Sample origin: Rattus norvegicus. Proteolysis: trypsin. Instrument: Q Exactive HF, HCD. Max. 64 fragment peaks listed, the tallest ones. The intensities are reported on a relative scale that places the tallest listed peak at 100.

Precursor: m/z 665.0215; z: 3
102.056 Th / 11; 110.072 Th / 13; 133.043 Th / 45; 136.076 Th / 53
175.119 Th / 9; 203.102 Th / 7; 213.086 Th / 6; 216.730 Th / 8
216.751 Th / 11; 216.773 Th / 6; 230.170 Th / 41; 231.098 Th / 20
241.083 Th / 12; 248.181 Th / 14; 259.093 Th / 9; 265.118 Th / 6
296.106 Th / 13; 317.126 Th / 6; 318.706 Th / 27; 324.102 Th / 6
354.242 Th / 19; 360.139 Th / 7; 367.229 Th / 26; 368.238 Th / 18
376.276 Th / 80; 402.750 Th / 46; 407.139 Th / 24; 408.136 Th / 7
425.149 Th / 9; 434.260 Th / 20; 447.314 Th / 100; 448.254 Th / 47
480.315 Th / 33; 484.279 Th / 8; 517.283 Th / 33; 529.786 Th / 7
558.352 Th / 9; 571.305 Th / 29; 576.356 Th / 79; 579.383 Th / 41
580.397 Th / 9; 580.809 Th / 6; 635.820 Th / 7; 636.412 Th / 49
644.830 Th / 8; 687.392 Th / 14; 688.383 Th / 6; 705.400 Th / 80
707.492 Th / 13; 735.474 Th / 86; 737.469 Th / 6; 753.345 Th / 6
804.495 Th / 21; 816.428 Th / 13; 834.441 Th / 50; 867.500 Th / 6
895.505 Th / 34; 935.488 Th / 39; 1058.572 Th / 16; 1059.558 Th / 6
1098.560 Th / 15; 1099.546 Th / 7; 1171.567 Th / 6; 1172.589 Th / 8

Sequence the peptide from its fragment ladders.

At charge 3+, a precursor m/z of 665.0215 gives a neutral mass of 1992.043 Da.

Starting from water plus a proton (19.018), the y series reads from the C-terminus:
y1 376.276: +357.258 = K(+229.16)
y2 447.314: +71.038 = A
y3 576.356: +129.042 = E
y4 705.400: +129.044 = E
y5 834.441: +129.041 = E
y6 935.488: +101.047 = T
y7 1098.560: +163.072 = Y
Last y ion to MH+: 894.49 = residues left unassigned

b ions read from the N-terminal end; the starting point is a proton (1.007):
b1 367.229: +366.222 = H with the terminal +229.16
b2 480.315: +113.086 = L/I
b3 579.383: +99.068 = V
b4 636.412: +57.029 = G
b5 735.474: +99.062 = V
b6 895.505: +160.031 = C(+57.02)
b7 1058.572: +163.067 = Y

The matching peptide is [TMT6plex]-HLVGVC[Carbamidomethyl]YTEEEAK[TMT6plex]; 1992.039 Da is its calculated mass. Caveat: nothing in these steps tells L from I.

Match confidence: almost certain
Fragment annotation:
376.28,y1
447.31,y2
576.36,y3
705.40,y4
834.44,y5
935.49,y6
1098.56,y7
367.23,b1
480.32,b2
579.38,b3
636.41,b4
318.71,b4++
735.47,b5
368.24,b5++
895.51,b6
448.25,b6++
1058.57,b7
529.79,b7++
644.83,b9++
558.35,y3-H2O
687.39,y4-H2O
816.43,y5-H2O
571.31,b8-H2O++
635.82,b9-H2O++
203.10,internal-TE-CO
213.09,internal-TE-H2O
231.10,internal-TE
241.08,internal-EE-H2O
259.09,internal-EE
265.12,internal-YT
296.11,internal-C[Carbamidomethyl]Y-CO
317.13,internal-GVC[Carbamidomethyl]
324.10,internal-C[Carbamidomethyl]Y
360.14,internal-TEE
407.14,internal-C[Carbamidomethyl]YT-H2O
425.15,internal-C[Carbamidomethyl]YT
102.06,imm(E)
110.07,imm(H)
133.04,imm(C(cam))
136.08,imm(Y)
230.17,tag ion